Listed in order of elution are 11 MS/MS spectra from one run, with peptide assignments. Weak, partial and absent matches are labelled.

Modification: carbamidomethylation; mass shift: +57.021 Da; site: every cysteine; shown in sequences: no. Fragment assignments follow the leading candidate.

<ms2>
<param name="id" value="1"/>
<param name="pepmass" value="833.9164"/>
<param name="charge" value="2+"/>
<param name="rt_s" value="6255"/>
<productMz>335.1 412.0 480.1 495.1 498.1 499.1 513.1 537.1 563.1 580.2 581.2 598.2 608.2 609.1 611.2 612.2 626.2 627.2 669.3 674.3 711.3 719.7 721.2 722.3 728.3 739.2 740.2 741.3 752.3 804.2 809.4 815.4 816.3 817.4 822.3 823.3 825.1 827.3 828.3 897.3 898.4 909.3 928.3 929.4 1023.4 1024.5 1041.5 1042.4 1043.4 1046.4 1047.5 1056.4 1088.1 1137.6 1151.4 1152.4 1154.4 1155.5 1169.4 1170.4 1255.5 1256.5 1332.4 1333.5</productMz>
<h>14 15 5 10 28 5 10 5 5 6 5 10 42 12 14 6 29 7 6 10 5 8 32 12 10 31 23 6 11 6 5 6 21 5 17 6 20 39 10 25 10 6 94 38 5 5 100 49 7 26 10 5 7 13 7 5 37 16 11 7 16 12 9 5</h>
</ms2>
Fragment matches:
y3	335.1
y4	498.1
y5	611.2
y6	740.2
y7	827.3
y8	928.3
y9	1041.5
y10	1154.4
y11	1255.5
b5	412.0
b6	513.1
b7	626.2
b8	739.2
b11	1056.4
b12	1169.4
b13	1332.4
y4-H2O	480.1
y7-H2O	809.4
y9-H2O	1023.4
y9-NH3	1024.5
b6-H2O	495.1
b7-H2O	608.2
b9-H2O	822.3
b10-H2O	909.3
b12-H2O	1151.4
a7	598.2
a8	711.3
y13++ or b8-H2O	721.2
parent-H2O++	825.1
y4 13C	499.1
y5 13C	612.2
b7 13C	627.2
y6 13C	741.3
y7 13C	828.3
y8 13C	929.4
y9 13C	1042.4
y10 13C	1155.5
b12 13C	1170.4
y11 13C	1256.5
b13 13C	1333.5
Best candidate: AGN(-nh3)GETILTSELYTSK (0.65); else other (0.35)

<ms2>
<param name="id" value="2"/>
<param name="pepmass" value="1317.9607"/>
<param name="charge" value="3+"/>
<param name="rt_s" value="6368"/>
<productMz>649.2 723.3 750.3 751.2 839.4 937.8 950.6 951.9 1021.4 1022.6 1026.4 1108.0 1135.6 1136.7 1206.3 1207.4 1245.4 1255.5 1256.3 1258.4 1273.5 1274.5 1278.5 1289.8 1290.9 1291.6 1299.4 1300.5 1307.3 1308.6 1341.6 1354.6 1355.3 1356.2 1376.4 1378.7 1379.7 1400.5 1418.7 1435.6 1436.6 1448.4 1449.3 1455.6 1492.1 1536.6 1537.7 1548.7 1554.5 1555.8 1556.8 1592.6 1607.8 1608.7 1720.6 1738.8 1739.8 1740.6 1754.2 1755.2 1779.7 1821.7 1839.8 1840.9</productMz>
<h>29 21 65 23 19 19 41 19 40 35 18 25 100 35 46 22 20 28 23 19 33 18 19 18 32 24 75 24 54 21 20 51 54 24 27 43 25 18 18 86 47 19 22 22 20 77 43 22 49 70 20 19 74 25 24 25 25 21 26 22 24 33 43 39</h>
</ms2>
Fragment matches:
y6	649.2
y7	750.3
y9	950.6
y11	1135.6
y12	1206.3
y13	1307.3
y14	1378.7
y15	1435.6
y16	1536.6
y17	1607.8
y18	1738.8
y19	1839.8
y27++	1299.4
y35++	1754.2
b12	1255.5
b13	1354.6
b14	1455.6
b15	1554.5
b25++	1258.4
y18-H2O	1720.6
b31-H2O++	1492.1
y10 or b10	1021.4
y7 13C	751.2
y11 13C	1136.7
y12 13C	1207.4
b12 13C	1256.3
y14 13C	1379.7
y15 13C	1436.6
y16 13C	1537.7
y19 13C	1840.9
Best candidate: ITGGDNDGKYYAVTVANDGTVTMATGATANATVTDANTTK at M+1 (0.35); else ITGGDNDGKYYAVTVANDGTVTMATGATAN(deam)ATVTDANTTK (0.20); else ITGGDNDGKYYAVTVAN(deam)DGTVTMATGATANATVTDANTTK (0.15); else ITGGDN(deam)DGKYYAVTVANDGTVTMATGATANATVTDANTTK (0.05); else other (0.25)

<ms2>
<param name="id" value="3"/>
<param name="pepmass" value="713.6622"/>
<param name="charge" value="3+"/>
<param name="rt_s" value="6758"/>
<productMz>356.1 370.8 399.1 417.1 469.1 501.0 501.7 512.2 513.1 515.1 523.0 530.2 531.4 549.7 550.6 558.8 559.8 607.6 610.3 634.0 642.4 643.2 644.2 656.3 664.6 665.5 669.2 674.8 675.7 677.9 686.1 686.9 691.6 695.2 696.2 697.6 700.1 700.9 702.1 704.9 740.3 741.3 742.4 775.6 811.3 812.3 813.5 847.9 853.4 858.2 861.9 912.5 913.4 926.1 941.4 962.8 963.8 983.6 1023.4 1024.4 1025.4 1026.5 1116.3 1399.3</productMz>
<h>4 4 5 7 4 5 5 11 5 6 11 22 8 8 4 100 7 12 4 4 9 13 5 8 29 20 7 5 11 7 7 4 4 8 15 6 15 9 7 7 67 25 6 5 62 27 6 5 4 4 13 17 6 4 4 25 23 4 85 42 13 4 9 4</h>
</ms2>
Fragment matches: -
Best candidate: unknown

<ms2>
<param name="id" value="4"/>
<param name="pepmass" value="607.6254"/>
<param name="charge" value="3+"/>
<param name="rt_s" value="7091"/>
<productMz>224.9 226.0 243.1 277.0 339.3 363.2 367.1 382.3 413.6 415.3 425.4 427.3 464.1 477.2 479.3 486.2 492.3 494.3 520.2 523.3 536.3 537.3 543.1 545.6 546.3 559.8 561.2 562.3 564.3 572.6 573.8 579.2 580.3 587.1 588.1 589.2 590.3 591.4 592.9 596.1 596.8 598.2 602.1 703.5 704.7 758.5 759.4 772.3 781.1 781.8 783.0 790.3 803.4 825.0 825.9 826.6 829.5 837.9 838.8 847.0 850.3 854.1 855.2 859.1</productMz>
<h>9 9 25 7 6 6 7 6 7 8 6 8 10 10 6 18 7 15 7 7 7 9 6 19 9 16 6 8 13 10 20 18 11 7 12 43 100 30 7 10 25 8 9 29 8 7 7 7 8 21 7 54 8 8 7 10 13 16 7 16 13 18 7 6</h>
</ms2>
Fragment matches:
y6	590.3
y7	703.5
y8	850.3
y10++	564.3
y14++	790.3
y16++	854.1
b3	243.1
b9++	486.2
b10++	559.8
b16++	837.9
b3-NH3	226.0
b9-H2O++	477.2
y6 13C	591.4
y7 13C	704.7
Best candidate: NGAGIENYNFITTAGLK + a calcium ion in place of two protons (+37.947 Da) (site open) (0.90)

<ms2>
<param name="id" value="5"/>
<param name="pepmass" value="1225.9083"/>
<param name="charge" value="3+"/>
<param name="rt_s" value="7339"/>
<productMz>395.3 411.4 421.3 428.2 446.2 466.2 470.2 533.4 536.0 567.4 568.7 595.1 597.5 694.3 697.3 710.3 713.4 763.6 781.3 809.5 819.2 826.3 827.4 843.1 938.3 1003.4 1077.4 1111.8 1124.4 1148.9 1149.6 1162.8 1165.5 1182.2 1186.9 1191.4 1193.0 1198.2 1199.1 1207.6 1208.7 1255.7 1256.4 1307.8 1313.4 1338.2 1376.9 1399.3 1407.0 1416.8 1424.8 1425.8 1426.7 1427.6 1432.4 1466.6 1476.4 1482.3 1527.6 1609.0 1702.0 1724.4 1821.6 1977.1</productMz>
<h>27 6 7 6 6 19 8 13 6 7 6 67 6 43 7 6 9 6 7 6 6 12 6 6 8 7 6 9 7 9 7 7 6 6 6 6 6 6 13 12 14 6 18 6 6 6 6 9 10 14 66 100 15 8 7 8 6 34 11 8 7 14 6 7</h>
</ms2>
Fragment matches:
y8++	466.2
y13++	763.6
y15+++	597.5
y19++	1149.6
y20++	1199.1
y21++	1256.4
y24++	1425.8
y25++	1482.3
y30+++	1193.0
b6	713.4
b7	826.3
b10	1165.5
y24-H2O++	1416.8
b5-H2O	567.4
b7-NH3	809.5
b7 13C	827.4
Best candidate: VQDQNQIPELNVYQCGTYQ(-nh3)M(ox)HSLQEAQDIAR (0.10); else VQDQNQIPELNVYQCGTYQM(ox)HSLQEAQ(-nh3)DIAR (0.10); else VQDQNQIPELNVYQCGTYQM(ox)HSLQ(-nh3)EAQDIAR (0.10); else other (0.70)

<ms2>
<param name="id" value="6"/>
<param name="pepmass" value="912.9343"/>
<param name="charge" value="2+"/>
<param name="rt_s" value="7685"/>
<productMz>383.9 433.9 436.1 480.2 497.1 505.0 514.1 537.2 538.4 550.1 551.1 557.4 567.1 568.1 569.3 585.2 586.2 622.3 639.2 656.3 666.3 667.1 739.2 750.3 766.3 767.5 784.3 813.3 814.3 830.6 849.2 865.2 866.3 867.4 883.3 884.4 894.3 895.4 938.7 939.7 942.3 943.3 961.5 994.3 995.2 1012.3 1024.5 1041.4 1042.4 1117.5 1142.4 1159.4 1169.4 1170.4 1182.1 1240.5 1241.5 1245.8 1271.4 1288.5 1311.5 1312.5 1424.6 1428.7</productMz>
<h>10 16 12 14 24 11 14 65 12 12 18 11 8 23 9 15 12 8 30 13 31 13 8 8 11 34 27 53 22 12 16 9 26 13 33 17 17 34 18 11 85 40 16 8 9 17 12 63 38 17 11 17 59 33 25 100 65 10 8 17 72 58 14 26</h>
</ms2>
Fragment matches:
y3	436.1
y4	537.2
y5	666.3
y6	813.3
y7	942.3
y8	1041.4
y9	1169.4
y10	1240.5
y11	1311.5
y12	1424.6
b5	514.1
b6	585.2
b8	784.3
b9	883.3
b10	1012.3
b11	1159.4
b12	1288.5
b4-NH3	383.9
b5-NH3	497.1
b6-H2O	567.1
b6-NH3	568.1
b7-NH3	639.2
b8-H2O	766.3
b9-H2O	865.2
b9-NH3	866.3
b10-H2O	994.3
b11-NH3	1142.4
b12-NH3	1271.4
b7 or y11++	656.3
b6-NH3 13C	569.3
y5 13C	667.1
y6 13C	814.3
b9-NH3 13C	867.4
b9 13C	884.4
y7 13C	943.3
y8 13C	1042.4
y9 13C	1170.4
y10 13C	1241.5
y11 13C	1312.5
Best candidate: N(deam)GNNLAAQVEFETFNR (0.60); else NGN(deam)NLAAQVEFETFNR (0.25); else NGNN(deam)LAAQVEFETFNR (0.15)

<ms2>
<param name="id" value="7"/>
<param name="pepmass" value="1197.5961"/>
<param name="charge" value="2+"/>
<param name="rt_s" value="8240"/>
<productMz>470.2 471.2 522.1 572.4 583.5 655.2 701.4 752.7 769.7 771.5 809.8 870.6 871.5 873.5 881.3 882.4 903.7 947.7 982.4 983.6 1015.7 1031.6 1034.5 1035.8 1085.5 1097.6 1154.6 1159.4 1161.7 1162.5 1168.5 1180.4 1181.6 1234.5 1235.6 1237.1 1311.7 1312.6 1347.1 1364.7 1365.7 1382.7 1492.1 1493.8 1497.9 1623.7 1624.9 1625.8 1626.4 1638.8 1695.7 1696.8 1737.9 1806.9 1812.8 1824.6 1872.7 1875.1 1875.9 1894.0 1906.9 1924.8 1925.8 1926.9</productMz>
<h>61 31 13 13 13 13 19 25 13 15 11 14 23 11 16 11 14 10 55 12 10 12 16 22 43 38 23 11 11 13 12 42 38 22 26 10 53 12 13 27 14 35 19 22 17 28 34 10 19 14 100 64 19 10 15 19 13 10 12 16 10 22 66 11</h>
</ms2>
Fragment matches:
y4	470.2
y5	583.5
y8	870.6
y11	1235.6
y12	1364.7
y14	1623.7
y18++	1034.5
b7	771.5
b10	1159.4
b17	1924.8
y12 13C	1365.7
y14 13C	1624.9
Best candidate: AQQAMQLMQESN(deam)YTDALPLLK (0.85); else other (0.15)
Precursor error: +7.1 ppm
Explained intensity: 19%

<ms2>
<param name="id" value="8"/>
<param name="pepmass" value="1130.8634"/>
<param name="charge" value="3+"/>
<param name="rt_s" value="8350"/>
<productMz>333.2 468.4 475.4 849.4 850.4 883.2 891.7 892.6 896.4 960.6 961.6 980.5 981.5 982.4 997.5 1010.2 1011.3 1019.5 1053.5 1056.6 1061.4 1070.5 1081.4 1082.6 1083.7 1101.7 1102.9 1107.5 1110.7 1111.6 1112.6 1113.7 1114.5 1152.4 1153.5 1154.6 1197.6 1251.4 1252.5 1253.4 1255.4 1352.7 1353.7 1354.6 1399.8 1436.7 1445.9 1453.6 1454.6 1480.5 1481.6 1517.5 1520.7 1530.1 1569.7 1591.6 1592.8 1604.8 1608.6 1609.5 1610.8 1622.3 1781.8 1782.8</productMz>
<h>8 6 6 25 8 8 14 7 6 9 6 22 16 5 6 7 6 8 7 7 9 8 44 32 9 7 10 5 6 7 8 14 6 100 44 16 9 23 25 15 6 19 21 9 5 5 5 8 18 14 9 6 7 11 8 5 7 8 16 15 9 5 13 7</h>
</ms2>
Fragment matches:
y3	333.2
y5	475.4
y8	849.4
y9	980.5
y10	1081.4
y11	1152.4
y12	1251.4
y13	1352.7
y14	1480.5
y15	1608.6
b8	896.4
b9	997.5
b13	1453.6
b16	1781.8
b16++	891.7
b18++	1019.5
b30++	1622.3
y15-NH3	1591.6
b20-H2O++	1110.7
b19-NH3++ or b19-H2O++	1061.4
y8 13C	850.4
y9 13C	981.5
y11 13C	1153.5
y14 13C	1481.6
y15 13C	1609.5
b16 13C	1782.8
Best candidate: GTDELNEHTQQTVDNVQQTVATMN(deam)QMAASVK at M+1 (0.55); else GTDELNEHTQQTVDNVQQTVATMNQ(deam)MAASVK at M+1 (0.15); else other (0.30)

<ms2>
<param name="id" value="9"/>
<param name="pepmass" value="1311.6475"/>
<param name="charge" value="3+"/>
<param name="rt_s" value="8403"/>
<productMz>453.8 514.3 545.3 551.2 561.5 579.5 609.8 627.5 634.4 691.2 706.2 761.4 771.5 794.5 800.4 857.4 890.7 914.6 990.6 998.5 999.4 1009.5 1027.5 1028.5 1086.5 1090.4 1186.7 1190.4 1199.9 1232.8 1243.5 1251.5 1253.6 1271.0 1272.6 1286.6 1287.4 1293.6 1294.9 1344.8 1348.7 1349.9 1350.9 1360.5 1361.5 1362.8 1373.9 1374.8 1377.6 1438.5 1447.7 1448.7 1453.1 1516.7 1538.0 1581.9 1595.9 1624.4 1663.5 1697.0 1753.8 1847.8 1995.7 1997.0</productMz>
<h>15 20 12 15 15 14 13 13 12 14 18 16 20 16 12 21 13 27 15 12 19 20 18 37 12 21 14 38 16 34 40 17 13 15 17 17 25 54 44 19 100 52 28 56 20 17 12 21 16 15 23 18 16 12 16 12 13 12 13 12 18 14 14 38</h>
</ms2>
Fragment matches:
y11	1251.5
y12	1348.7
y22++	1199.9
y24++	1286.6
y27++	1453.1
b11	1027.5
b12	1190.4
b14	1360.5
y26-H2O++	1362.8
b11-H2O	1009.5
b16-H2O	1516.7
y23++ or b25++	1243.5
y13 or b15	1447.7
y12 13C	1349.9
b14 13C	1361.5
Best candidate: NQAAAMGGNVIYGISSPSQGM(ox)LSSFVPTDSQIIGQVYK at M+1 (0.25); else NQAAAMGGNVIYGISSPSQGM(ox)LSSFVPTDSQIIGQ(deam)VYK (0.15); else NQAAAMGGNVIYGISSPSQGM(ox)LSSFVPTDSQ(deam)IIGQVYK (0.10); else other (0.50)

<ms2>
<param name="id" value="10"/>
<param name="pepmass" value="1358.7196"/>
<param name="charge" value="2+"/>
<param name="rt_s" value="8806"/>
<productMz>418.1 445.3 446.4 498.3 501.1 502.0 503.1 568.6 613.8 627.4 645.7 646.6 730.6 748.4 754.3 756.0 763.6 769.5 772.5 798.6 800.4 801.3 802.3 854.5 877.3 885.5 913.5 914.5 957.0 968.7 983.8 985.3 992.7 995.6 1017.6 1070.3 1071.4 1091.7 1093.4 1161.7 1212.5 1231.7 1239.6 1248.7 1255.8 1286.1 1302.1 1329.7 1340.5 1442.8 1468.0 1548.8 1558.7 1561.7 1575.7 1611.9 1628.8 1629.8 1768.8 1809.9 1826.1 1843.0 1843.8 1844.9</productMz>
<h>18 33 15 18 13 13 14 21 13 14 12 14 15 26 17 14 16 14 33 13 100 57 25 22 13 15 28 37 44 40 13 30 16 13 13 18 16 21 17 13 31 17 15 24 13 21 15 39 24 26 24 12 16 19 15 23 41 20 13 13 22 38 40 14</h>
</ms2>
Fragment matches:
y4	418.1
y12	1329.7
y13	1442.8
y15	1628.8
y17	1843.0
y24++	1302.1
y15 13C	1629.8
y17 13C	1843.8
Best candidate: LTGFLN(deam)NITLGELVNNQEVLDVSGR (0.30); else LTGFLNN(deam)ITLGELVNNQEVLDVSGR (0.25); else other (0.45)

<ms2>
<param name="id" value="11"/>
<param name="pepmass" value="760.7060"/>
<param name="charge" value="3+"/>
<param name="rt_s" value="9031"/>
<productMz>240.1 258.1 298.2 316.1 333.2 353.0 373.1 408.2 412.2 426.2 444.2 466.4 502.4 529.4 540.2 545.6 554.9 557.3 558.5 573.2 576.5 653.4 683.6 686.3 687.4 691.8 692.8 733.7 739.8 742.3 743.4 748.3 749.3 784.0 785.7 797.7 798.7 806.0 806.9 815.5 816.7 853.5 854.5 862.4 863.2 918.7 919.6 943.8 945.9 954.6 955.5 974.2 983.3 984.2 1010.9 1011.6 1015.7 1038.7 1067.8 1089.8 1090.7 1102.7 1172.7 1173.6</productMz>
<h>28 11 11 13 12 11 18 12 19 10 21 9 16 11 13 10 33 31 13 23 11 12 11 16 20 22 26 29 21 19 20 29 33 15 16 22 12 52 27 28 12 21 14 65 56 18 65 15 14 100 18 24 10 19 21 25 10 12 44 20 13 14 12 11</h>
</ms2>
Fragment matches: -
Best candidate: not identified

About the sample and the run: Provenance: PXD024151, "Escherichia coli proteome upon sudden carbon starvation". Biological source: Escherichia coli. Peptides were produced with trypsin as the protease. Acquisition details: instrument LTQ Orbitrap Elite, fragmentation CID. Fragment tolerance: 0.5 m/z.